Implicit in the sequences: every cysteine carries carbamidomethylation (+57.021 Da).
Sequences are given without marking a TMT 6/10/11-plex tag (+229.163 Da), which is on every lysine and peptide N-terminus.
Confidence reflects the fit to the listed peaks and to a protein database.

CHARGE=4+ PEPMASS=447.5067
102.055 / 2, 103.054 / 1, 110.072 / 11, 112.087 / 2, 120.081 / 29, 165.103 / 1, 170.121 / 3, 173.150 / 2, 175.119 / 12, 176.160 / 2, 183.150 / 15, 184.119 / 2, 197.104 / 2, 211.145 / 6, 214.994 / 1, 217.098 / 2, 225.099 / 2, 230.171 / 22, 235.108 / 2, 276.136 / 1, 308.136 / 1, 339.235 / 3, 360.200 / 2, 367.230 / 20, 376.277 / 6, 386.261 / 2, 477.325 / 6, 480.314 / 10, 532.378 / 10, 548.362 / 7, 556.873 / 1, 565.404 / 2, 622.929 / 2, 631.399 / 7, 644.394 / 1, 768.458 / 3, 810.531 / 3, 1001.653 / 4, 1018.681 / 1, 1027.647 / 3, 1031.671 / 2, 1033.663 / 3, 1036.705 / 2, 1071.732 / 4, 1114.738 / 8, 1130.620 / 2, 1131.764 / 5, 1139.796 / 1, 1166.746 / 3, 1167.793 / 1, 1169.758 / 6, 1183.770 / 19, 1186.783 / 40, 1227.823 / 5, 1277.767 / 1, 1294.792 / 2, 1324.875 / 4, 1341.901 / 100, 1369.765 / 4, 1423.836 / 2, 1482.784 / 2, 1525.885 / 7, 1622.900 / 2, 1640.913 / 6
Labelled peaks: {"110.072": "imm. H", "120.081": "imm. F", "184.119": "b1++", "230.171": "intact tag", "339.235": "a1", "367.230": "b1", "376.277": "y1", "477.325": "y2", "480.314": "b2", "548.362": "y3", "565.404": "a3", "631.399": "y4-CH4SO", "768.458": "y5-CH4SO", "1130.620": "y8-CH4SO"}
Peptide: HLLFQSHM[Oxidation]ATK [almost certain]
Modified residues: oxidation on M8 | Elemental formula: C75[13C]8H133N19[15N]2O20S | Mass error: +0.6 ppm | Matched intensity: 29% | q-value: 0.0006 | Source protein: Septin-10 (SEPTIN10, Q9P0V9) | Location: 9-19 | Species: Homo sapiens

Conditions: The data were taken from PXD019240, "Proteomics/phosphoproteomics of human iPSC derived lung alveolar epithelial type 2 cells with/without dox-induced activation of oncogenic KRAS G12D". The sample under study is from Homo sapiens. Experimental condition: strain: iPSC line with NKX2-1 GFP and SFTPC tdTomato reporters; material: iPSC-derived alveolar epithelial type 2 cells; genotype: doxycycline-inducible KRAS G12D in AAVS1; extract: whole proteome; tmt mix: doxycycline vs vehicle. Protease used: trypsin. Spectra were acquired on Q Exactive HF-X. These are deconvoluted peaks, so an ion of higher charge, the precursor included, can appear at its 1+ m/z.